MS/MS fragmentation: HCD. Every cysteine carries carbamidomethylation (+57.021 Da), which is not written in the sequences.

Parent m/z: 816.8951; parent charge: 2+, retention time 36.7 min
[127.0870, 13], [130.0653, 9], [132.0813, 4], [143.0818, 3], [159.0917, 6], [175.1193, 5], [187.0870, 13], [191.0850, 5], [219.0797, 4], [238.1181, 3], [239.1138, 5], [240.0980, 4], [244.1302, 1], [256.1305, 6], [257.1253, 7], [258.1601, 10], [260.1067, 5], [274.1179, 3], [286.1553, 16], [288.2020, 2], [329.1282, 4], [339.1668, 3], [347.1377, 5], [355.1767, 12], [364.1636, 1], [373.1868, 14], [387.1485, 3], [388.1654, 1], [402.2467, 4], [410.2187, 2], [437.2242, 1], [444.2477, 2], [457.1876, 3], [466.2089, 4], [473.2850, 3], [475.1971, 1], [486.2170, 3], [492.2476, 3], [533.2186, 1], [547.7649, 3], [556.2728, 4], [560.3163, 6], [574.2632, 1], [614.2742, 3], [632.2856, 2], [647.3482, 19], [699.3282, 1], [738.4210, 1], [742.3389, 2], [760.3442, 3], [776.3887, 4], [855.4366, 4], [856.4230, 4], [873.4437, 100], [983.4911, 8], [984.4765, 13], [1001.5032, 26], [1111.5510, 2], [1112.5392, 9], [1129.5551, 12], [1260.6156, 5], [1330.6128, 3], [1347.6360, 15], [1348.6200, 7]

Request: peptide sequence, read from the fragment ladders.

A neutral mass of 1631.776 Da follows from the precursor at m/z 816.8951 with charge 2+.

y series from the C-terminal end, starting value H2O + H+ (19.018):
y1 175.1193: +156.1015 = R
y2 288.2020: +113.0827 = L/I
y3 402.2467: +114.0447 = N
y4 473.2850: +71.0383 = A
y5 560.3163: +87.0313 = S
y6 647.3482: +87.0319 = S
y7 776.3887: +129.0405 = E
y8 873.4437: +97.0550 = P
y9 1001.5032: +128.0595 = Q
y10 1129.5551: +128.0519 = Q
y12 1347.6360: +218.0809 = a gap consistent with A + M(+15.99), or M + S
Delta mass, final y ion to intact peptide (MH+): 285.15 = a gap consistent with E + R, or V + W

b series, read from the N-terminus, beginning at a proton (1.007):
b2 286.1553: +285.1480 = a gap consistent with E + R, or V + W
b3 373.1868: +87.0315 = S
b5 632.2856: +259.0988 = a gap consistent with C(+57.02) + V, or M + Q
b6 760.3442: +128.0586 = Q

From b 373.1868, y 1129.5551 and the neutral mass: 131.05 = M

Reading, N- to C-terminus: <gap 285.1480>SMQQPESSANLR (unresolved stretches are given as masses). Leu and Ile weigh the same, so both are written L.

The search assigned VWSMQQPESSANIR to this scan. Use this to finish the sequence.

285.1480: VW, 285.148 by calculation
Total: 1631.773 Da calculated, 1631.776 Da from the precursor.

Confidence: 99%
Marked peaks: Imm-W 159.0917, y1 175.1193, int(SM-CO) 191.0850, int(SM) 219.0797, int(QQ) 257.1253, a2 258.1601, int(MQ) 260.1067, int(WS) 274.1179, b2 286.1553, y2 288.2020, int(SMQ-H2O) 329.1282, int(SMQ) 347.1377, b3-H2O 355.1767, b3 373.1868, int(MQQ) 388.1654, y3 402.2467, y8++ 437.2242, y4 473.2850, int(SMQQ) 475.1971, b4-H2O 486.2170, y9-H2O++ 492.2476, int(WSMQ) 533.2186, y10-H2O++ 556.2728, y5 560.3163, b5-H2O 614.2742, b5 632.2856, y6 647.3482, b6-H2O 742.3389, b6 760.3442, y7 776.3887, y8-H2O 855.4366, y8-NH3 856.4230, y8 873.4437, y9-H2O 983.4911, y9-NH3 984.4765, y9 1001.5032, y10-H2O 1111.5510, y10-NH3 1112.5392, y10 1129.5551, y11 1260.6156, y12-NH3 1330.6128, y12 1347.6360